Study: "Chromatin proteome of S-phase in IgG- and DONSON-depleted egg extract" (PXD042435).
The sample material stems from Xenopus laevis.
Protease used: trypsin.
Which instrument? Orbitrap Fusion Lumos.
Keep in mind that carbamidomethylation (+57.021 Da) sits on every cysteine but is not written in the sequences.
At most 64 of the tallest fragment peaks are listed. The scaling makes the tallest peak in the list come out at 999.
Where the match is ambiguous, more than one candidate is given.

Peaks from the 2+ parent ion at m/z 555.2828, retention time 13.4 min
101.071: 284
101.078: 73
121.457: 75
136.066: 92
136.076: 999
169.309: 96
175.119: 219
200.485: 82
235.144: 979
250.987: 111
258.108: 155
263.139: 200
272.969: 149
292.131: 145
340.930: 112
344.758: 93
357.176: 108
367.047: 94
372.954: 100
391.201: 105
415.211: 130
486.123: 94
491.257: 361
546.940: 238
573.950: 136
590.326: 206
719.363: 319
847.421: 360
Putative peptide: VYQEVSQTR (very high, 99%)
Modified residues: none | Molecular formula: C47H76N14O17 | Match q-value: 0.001 | Precursor neutral mass: 1108.551 Da
Assignments: 175.119 y1 | 491.257 y4 | 590.326 y5 | 719.363 y6 | 847.421 y7 | 263.139 b2 | 391.201 b3 | 415.211 y7-H2O++ | 235.144 a2 | 258.108 internal-QE | 292.131 internal-YQ | 357.176 internal-QEV | 101.071 Imm-Q | 136.076 Imm-Y